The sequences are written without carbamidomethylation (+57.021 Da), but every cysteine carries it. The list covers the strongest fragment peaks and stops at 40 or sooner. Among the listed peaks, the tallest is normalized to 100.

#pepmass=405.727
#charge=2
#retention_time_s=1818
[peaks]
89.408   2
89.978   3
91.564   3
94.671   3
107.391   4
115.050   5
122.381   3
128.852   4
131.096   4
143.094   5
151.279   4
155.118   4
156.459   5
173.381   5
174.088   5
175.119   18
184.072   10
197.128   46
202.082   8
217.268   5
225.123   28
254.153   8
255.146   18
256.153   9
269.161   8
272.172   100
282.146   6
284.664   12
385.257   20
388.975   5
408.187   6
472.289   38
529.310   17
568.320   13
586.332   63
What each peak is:
175.12 → y1
272.17 → y2
385.26 → y3
472.29 → y4
529.31 → y5
586.33 → y6
225.12 → b2
282.15 → b3
255.15 → y2-NH3
256.15 → y5-H2O++
568.32 → y6-H2O
284.66 → y6-H2O++
408.19 → b5-H2O
197.13 → a2
254.15 → a3
115.05 → GG internal
184.07 → GGS-H2O internal
202.08 → GGS internal
Interpretation: [-17.0265]-QLGGSLPR
Assignment confidence: near certain, 99%
Could also be: -
Mods: cyclisation to pyroglutamate on the N-terminus
Chemical formula: C35H59N11O11
Residues whose order the peaks leave open: Q1-L2

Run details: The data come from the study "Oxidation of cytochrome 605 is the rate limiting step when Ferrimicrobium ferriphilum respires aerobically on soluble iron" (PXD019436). The analysed material came from Ferrimicrobium acidiphilum DSM 19497. Protease for the digest: trypsin. MS/MS on Orbitrap Fusion, fragmentation by HCD.